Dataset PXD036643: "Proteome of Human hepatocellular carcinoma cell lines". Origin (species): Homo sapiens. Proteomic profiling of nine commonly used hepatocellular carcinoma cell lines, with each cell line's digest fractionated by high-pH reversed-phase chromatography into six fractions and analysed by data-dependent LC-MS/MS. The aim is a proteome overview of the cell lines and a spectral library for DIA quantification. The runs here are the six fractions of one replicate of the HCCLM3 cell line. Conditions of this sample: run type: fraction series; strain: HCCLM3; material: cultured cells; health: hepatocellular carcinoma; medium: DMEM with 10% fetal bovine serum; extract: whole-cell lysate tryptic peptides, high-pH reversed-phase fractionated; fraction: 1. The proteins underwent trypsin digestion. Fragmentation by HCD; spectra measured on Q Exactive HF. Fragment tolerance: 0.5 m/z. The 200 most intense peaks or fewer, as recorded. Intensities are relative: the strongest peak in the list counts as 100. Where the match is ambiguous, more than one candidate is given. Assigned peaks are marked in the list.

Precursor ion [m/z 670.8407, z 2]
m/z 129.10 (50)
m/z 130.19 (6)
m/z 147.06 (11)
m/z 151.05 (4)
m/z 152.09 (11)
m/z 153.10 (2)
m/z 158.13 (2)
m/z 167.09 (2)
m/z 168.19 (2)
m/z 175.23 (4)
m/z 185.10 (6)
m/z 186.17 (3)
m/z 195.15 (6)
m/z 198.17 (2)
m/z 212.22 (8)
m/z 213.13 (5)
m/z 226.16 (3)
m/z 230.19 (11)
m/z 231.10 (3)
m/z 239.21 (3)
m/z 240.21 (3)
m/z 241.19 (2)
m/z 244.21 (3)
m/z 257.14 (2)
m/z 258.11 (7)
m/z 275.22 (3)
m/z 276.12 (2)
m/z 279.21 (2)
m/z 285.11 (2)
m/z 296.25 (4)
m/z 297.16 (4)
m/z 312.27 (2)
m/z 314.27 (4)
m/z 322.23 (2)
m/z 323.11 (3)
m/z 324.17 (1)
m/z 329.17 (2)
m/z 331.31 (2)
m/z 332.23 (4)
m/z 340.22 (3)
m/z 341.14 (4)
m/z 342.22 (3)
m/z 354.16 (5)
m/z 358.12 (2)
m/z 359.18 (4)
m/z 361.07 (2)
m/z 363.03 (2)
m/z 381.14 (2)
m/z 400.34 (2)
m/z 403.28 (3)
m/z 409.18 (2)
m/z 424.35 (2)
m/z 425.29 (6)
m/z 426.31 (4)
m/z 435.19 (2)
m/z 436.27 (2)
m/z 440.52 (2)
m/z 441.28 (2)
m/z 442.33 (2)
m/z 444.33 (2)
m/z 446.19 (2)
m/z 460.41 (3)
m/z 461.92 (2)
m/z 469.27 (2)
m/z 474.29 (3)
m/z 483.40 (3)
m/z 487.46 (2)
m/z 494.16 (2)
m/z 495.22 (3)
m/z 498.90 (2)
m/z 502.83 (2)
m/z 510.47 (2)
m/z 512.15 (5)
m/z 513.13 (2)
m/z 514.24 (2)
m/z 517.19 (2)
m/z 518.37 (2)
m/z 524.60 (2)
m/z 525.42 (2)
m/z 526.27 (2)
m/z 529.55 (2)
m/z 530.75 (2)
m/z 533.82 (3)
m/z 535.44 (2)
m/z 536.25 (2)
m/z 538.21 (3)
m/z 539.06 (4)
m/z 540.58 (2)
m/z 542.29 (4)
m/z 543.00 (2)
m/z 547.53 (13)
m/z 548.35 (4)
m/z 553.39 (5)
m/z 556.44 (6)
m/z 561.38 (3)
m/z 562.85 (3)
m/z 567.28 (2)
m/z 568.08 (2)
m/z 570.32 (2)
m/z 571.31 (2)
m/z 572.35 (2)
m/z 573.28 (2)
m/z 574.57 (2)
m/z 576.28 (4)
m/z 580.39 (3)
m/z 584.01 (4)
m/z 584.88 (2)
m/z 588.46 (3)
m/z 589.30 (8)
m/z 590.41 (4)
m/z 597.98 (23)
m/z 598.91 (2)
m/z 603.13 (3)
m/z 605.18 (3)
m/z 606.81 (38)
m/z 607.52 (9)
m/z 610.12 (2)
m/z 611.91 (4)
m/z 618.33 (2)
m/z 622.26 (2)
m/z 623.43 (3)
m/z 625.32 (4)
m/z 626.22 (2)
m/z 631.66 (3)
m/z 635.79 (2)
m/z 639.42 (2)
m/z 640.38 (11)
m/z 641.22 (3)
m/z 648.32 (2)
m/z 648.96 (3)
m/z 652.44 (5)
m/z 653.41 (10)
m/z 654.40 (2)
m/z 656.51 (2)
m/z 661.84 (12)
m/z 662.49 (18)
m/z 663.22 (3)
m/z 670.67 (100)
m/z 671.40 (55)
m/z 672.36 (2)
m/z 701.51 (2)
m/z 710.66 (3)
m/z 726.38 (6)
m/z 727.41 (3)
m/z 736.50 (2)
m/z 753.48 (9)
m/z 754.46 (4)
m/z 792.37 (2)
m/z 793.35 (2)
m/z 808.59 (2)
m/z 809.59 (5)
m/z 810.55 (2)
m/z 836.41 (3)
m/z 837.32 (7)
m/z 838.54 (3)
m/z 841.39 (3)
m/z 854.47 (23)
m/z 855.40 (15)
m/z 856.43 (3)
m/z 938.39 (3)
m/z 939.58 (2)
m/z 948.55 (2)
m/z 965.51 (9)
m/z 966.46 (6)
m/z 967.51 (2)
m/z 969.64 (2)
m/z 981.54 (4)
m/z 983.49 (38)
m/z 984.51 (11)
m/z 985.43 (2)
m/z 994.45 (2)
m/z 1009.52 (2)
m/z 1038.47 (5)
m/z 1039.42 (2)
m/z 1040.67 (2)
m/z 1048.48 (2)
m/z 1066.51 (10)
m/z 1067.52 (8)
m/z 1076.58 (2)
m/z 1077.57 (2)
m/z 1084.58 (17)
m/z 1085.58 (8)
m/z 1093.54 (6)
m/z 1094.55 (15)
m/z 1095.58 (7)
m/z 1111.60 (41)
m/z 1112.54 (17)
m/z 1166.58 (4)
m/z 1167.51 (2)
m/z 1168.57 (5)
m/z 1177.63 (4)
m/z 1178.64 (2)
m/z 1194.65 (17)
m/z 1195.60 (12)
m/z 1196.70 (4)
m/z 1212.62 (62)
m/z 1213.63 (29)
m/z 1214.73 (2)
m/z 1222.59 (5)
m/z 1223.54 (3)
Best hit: not identified
Observed mass: 1339.667 Da